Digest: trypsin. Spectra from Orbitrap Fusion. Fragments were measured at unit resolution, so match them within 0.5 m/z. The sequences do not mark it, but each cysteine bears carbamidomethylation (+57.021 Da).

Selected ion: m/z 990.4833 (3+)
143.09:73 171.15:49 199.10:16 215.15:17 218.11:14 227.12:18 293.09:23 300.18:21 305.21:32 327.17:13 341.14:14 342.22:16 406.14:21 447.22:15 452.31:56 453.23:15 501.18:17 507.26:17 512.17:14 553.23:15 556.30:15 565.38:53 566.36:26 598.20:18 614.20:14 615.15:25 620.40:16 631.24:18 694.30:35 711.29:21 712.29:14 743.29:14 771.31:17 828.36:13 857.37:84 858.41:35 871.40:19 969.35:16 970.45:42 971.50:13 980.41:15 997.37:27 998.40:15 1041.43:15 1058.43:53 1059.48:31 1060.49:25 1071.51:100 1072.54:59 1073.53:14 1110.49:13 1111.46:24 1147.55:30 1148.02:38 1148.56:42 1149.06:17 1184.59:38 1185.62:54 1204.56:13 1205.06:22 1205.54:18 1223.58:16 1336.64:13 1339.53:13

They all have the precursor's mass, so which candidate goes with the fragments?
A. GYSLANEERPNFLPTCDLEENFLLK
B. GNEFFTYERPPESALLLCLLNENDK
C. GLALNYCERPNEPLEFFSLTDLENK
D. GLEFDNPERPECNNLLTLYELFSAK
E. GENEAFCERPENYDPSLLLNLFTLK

Option D: GLEFDNPERPECNNLLTLYELFSAK.

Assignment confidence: confident, 99%
Fragment ions: 143.09 is a2, 171.15 is b2, 218.11 is y2, 300.18 is b3, 305.21 is y3, 447.22 is b4, 452.31 is y4, 453.23 is y4+i, 565.38 is y5, 566.36 is y5+i, 694.30 is y6, 771.31 is b13-NH3^2 or b13-H2O^2, 857.37 is y7, 858.41 is y7+i, 970.45 is y8, 971.50 is y8+i, 1041.43 is b9-NH3, 1058.43 is b9, 1059.48 is b9+i, 1071.51 is y9, 1072.54 is y9+i, 1148.02 is y19^2, 1184.59 is y10, 1205.06 is y20^2